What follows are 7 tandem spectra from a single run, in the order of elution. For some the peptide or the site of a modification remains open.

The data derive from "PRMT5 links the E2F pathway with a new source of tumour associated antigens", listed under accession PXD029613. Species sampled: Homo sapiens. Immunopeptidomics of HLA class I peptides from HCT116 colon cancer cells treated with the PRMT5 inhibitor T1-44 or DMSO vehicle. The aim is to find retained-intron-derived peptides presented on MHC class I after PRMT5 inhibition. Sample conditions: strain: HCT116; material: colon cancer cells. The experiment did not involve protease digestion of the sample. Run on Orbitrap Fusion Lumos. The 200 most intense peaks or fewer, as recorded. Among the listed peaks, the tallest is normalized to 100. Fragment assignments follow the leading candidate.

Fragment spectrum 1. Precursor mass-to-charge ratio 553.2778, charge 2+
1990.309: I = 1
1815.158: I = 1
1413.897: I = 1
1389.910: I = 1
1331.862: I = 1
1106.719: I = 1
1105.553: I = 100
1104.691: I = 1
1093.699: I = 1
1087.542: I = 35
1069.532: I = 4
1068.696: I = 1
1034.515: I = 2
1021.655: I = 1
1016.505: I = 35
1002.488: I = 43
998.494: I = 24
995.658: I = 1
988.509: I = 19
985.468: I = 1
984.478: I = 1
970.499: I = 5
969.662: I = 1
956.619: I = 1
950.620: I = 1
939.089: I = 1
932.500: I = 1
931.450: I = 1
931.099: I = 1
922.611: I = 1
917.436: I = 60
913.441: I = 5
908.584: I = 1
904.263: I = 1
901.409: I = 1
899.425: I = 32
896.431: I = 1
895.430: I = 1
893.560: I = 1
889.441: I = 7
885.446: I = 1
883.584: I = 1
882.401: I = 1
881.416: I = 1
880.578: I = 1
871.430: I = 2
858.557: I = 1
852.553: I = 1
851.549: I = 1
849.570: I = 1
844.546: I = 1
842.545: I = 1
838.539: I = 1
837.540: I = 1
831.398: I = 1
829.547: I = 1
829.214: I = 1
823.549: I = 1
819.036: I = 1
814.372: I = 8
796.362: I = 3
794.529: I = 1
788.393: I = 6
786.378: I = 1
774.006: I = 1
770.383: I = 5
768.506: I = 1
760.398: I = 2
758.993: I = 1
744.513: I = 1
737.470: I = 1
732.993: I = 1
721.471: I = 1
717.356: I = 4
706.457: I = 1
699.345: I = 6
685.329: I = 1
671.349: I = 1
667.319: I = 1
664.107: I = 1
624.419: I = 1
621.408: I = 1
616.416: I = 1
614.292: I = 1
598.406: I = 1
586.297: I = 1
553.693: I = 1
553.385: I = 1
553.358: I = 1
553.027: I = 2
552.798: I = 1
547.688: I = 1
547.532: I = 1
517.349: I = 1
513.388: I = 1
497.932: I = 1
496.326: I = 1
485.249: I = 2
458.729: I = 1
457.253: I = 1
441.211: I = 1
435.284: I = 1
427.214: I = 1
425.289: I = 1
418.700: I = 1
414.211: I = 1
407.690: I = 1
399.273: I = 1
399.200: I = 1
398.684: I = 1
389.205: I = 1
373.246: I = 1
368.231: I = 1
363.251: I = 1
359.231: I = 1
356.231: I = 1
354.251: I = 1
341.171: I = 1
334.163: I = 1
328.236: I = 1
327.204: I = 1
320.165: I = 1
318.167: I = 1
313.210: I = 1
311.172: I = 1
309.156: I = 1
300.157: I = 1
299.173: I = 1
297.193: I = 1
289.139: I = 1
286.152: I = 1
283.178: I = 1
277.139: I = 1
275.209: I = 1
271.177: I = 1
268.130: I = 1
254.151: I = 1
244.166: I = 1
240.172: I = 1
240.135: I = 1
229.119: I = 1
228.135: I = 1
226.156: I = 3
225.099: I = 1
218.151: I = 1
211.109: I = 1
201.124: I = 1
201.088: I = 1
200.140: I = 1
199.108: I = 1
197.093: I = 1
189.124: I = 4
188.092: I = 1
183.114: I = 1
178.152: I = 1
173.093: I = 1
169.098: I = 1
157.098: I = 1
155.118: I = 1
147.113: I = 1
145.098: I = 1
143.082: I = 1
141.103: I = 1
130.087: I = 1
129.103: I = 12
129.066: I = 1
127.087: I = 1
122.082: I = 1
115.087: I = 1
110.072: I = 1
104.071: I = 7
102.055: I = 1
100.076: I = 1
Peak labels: no assignments
Proposed peptide: no reliable match

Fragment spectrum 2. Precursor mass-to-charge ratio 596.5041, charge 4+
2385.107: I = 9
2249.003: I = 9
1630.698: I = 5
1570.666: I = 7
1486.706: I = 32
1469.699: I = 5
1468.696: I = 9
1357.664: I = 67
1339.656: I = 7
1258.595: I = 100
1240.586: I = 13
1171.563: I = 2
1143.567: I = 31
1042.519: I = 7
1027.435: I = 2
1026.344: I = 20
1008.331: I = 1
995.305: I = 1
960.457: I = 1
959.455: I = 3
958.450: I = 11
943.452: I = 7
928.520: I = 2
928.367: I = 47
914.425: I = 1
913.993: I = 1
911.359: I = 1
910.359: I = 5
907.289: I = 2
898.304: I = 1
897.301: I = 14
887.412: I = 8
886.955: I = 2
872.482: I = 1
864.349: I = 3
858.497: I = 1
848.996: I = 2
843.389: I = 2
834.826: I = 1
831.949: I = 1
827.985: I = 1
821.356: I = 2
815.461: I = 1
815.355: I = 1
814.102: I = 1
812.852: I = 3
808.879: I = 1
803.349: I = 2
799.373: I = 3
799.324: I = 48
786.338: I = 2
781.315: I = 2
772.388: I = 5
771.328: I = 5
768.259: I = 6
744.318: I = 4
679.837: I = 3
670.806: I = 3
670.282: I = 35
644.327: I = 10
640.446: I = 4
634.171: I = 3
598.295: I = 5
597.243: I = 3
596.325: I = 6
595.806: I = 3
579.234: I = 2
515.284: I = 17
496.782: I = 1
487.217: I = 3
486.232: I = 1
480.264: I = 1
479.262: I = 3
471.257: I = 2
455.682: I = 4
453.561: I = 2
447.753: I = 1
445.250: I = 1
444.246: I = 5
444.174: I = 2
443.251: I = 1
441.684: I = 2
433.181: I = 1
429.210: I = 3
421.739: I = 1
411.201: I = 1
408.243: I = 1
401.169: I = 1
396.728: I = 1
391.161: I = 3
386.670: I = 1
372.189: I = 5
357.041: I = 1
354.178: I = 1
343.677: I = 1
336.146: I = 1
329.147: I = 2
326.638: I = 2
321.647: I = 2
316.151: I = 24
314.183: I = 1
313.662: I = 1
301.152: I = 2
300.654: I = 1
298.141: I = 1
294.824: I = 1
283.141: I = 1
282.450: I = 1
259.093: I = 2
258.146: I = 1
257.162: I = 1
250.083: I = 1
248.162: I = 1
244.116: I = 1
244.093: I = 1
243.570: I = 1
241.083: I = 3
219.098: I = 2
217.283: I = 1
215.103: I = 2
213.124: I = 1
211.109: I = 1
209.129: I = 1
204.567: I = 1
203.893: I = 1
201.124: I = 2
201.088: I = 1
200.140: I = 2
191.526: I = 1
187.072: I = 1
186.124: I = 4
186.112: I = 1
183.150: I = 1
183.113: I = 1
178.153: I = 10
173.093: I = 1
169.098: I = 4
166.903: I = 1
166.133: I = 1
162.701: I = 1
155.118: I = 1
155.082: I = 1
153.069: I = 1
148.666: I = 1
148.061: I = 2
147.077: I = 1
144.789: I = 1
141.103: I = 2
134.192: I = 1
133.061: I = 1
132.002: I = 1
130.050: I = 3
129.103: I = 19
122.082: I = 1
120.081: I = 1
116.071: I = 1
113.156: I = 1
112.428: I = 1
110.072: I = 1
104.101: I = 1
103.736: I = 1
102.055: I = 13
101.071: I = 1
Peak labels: no assignments
Proposed peptide: unassigned

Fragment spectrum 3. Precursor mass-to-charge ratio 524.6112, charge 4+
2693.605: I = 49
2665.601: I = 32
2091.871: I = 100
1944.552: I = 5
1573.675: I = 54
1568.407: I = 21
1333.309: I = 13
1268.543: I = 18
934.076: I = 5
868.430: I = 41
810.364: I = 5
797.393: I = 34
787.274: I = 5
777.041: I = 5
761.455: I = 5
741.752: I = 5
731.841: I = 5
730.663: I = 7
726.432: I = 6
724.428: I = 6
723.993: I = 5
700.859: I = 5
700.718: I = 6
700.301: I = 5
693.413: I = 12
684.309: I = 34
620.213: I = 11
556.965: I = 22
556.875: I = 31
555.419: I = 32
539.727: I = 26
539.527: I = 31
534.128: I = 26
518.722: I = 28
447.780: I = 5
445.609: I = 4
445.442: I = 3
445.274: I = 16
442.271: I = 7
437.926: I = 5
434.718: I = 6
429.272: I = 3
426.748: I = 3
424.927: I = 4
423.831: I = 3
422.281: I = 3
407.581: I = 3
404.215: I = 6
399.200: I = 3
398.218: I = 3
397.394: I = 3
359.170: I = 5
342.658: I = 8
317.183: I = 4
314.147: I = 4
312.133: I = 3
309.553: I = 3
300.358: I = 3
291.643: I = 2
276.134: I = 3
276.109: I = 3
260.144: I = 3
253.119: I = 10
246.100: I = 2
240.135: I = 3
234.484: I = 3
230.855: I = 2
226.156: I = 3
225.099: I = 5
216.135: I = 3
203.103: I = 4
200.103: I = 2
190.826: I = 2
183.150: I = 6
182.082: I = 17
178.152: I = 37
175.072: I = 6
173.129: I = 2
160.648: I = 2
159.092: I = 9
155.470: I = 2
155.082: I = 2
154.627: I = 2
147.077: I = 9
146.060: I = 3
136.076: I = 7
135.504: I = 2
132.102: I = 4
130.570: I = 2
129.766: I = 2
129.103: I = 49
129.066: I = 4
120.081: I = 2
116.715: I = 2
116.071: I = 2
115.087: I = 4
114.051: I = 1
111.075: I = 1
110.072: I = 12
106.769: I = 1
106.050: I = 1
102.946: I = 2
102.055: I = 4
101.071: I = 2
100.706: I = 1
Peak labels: no assignments
Proposed peptide: none found

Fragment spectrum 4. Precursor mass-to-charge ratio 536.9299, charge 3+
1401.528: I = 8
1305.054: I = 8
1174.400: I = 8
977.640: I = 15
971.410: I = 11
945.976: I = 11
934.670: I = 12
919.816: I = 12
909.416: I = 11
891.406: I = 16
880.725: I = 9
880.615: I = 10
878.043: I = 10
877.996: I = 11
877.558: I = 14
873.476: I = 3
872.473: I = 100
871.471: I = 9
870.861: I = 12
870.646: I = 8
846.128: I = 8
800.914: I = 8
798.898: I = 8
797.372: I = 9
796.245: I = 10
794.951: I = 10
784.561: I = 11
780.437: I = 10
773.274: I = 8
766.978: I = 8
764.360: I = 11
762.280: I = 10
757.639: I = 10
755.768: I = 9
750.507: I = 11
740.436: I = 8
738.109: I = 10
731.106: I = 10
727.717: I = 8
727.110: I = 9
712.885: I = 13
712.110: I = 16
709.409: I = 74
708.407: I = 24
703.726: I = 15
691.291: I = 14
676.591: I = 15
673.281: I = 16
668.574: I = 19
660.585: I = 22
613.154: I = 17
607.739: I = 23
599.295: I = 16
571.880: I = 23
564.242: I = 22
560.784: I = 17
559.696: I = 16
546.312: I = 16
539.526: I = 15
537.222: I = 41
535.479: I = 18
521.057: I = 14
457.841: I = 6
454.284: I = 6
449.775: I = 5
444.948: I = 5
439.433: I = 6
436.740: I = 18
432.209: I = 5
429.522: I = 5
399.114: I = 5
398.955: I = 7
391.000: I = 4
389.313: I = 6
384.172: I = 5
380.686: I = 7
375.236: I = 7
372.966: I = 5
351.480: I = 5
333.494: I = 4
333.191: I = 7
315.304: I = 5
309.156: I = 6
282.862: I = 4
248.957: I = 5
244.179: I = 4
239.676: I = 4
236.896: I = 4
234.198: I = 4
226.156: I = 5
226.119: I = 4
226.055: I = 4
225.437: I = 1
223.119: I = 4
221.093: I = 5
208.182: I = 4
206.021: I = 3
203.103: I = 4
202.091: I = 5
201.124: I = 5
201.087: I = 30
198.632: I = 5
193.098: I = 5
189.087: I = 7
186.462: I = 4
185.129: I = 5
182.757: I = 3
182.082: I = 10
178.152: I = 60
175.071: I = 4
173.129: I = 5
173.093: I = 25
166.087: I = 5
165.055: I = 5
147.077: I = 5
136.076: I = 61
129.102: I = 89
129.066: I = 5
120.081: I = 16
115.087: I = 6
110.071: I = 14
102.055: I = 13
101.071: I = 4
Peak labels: no assignments
Proposed peptide: no reliable match

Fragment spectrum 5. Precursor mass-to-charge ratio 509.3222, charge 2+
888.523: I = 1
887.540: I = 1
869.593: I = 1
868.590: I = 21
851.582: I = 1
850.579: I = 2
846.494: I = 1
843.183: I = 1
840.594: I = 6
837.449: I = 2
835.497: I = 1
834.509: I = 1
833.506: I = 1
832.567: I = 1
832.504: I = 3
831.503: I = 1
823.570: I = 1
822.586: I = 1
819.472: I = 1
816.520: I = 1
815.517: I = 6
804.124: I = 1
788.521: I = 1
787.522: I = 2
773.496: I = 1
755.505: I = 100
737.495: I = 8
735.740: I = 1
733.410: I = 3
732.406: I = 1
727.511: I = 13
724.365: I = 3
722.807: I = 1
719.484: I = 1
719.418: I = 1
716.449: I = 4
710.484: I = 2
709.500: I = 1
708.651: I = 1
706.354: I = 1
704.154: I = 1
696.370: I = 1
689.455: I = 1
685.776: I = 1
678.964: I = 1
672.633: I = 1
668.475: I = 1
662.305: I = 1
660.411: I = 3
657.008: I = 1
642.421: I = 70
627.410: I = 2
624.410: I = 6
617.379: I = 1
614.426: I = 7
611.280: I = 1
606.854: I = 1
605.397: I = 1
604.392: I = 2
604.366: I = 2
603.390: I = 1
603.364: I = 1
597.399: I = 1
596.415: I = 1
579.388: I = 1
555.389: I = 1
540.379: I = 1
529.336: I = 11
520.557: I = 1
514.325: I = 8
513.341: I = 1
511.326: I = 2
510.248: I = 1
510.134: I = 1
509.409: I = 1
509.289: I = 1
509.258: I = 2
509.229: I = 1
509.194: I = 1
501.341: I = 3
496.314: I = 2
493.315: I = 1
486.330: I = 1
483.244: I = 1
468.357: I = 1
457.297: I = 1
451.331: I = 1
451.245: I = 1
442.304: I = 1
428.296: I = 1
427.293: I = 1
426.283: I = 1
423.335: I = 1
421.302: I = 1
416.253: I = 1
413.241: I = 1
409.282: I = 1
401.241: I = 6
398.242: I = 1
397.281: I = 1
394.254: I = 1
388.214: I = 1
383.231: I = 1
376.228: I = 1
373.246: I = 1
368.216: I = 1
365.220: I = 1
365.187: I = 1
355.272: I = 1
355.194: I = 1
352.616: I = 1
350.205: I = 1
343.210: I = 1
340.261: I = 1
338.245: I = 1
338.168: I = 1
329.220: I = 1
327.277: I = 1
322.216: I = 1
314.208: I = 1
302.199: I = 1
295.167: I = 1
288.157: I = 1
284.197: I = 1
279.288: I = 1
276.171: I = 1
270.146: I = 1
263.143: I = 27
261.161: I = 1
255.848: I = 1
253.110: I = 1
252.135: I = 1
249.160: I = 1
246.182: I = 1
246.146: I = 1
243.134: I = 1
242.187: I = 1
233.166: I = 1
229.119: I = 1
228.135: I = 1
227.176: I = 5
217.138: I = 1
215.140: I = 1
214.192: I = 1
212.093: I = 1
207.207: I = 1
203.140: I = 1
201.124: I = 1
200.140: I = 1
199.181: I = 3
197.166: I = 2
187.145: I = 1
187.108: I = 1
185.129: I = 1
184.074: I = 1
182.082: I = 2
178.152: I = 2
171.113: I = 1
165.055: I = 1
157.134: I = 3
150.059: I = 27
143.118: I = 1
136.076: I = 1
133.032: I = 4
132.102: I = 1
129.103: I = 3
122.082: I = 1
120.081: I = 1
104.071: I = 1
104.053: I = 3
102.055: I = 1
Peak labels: 755.51 (b7), 642.42 (b6), 150.06 (y1), 263.14 (y2), 868.59 (b8), 727.51 (a7), 529.34 (b5), 737.50 (b7-18), 614.43 (a6), 401.24 (int(LSSL)), 624.41 (b6-18), 840.59 (a8), 227.18 (int(LI)), 104.05 (imm(M)), 501.34 (a5), 199.18 (int(LI-28)), 850.58 (b8-18), 511.33 (b5-18), 288.16 (int(LSS)), 869.59 (b8+i), 314.21 (int(SLI)), 329.22 (b3), 242.19 (b2), 427.29 (int(SLII)), 270.15 (int(LSS-18)), 376.23 (y3), 340.26 (int(LII)), 214.19 (a2), 201.12 (int(LS)), 416.25 (b4), 398.24 (b4-18), 426.28 (b8-17^2), 851.58 (b8-18+i), 428.30 (int(SLII)+i)
Proposed peptide: KLSSLIILM
ID confidence: 95%
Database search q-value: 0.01

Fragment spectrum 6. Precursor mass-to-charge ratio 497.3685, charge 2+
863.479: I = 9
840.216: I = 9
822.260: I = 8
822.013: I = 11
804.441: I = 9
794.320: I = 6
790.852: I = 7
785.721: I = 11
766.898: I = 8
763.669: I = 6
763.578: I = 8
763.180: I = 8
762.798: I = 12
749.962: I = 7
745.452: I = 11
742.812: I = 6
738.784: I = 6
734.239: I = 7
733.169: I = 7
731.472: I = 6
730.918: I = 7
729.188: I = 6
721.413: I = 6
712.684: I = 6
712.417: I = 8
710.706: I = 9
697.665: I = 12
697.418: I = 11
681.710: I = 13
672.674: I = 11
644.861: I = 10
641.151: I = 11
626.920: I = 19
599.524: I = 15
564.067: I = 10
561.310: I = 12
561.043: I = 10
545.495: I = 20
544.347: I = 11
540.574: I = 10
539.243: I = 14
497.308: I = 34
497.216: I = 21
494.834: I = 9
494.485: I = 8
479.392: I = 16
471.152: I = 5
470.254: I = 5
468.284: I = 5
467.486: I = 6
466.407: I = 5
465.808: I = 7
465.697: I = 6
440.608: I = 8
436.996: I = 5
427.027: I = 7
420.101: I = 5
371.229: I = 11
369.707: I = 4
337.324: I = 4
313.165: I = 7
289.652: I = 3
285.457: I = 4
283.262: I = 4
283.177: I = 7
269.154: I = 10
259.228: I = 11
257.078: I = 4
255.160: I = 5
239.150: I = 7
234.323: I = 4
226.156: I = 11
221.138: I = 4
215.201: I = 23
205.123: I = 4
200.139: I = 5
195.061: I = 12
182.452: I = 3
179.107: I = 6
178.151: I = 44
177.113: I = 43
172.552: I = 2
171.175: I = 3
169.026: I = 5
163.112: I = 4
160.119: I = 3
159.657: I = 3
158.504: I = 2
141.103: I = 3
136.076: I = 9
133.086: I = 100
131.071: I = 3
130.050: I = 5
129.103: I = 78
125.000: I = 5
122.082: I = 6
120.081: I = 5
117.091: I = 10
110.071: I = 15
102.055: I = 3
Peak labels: no assignments
Proposed peptide: unassigned

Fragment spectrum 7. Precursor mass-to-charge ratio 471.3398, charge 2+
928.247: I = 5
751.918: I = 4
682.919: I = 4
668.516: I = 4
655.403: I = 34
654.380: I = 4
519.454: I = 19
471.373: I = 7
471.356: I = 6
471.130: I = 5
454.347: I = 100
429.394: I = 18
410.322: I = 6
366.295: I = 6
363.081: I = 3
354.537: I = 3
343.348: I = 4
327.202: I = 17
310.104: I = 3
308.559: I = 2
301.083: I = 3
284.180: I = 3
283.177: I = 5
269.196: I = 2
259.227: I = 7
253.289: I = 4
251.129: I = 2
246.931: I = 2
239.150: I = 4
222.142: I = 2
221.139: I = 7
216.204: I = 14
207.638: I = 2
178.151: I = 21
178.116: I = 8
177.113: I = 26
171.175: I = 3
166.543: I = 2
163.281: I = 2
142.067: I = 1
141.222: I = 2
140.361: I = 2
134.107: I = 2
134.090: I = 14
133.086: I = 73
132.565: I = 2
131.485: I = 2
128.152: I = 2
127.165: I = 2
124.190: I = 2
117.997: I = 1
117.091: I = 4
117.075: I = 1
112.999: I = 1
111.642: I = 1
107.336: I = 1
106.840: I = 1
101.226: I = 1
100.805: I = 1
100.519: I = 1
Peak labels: no assignments
Proposed peptide: unknown